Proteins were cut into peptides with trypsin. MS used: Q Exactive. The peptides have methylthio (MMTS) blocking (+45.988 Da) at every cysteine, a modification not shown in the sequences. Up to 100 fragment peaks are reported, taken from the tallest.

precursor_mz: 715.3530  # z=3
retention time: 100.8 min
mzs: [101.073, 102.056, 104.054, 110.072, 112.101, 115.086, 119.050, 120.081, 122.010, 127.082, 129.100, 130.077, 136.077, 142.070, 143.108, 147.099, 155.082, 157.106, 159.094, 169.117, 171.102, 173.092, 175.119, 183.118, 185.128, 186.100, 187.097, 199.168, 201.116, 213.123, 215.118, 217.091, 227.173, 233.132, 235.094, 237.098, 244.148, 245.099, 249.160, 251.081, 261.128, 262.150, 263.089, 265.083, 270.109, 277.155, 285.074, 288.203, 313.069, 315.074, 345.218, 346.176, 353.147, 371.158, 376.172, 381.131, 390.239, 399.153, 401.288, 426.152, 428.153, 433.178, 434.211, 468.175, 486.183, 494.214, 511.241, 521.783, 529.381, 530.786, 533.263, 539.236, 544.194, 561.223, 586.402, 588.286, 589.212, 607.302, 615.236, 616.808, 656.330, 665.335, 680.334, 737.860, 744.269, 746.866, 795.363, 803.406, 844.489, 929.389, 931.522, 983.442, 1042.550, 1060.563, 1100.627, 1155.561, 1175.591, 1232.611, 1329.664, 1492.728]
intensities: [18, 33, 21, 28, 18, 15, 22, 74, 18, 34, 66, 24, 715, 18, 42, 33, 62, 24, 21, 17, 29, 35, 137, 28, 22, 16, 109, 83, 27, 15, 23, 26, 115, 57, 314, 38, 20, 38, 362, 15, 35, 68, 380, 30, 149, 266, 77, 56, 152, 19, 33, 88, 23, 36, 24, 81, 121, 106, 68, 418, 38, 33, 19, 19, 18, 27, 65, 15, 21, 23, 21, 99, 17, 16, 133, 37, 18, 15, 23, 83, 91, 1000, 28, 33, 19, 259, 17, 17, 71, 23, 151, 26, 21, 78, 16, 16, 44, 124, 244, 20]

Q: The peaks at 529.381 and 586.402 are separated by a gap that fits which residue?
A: For a gap of 57.021, the match is glycine (G), with residue mass 57.021.

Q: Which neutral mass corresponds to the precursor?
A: 2143.037 Da. Working: subtract the proton mass 1.00728 from the m/z, then multiply by 3.

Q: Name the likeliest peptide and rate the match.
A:
- ICYILYPGDESEEGKILR: 99%

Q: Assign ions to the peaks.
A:
- imm(E), 102.056
- imm(Y), 136.077
- internal-PG, 155.082
- y(1), 175.119
- a(2), 235.094
- internal-YI-CO, 249.160
- b(2), 263.089
- internal-PGD, 270.109
- internal-YI, 277.155
- internal-CY-CO, 285.074
- y(2), 288.203
- internal-CY, 313.069
- internal-YIL, 390.239
- internal-PGDE, 399.153
- y(3), 401.288
- b(3), 426.152
- internal-PGDES, 486.183
- a(4), 511.241
- y(9)-H2O++, 521.783
- y(4), 529.381
- y(9)++, 530.786
- b(4), 539.236
- y(5), 586.402
- y(11)++, 616.808
- y(12)-H2O++, 656.330
- y(12)++, 665.335
- y(13)-H2O++, 737.860
- y(13)++, 746.866
- y(14)++, 803.406
- y(7), 844.489
- y(8), 931.522
- y(9)-H2O, 1042.550
- y(9), 1060.563
- y(10), 1175.591
- y(11), 1232.611
- y(12), 1329.664
- y(13), 1492.728

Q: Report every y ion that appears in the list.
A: y1, y2, y3, y4, y5, y7, y8, y9, y10, y11, y12, y13 and y14.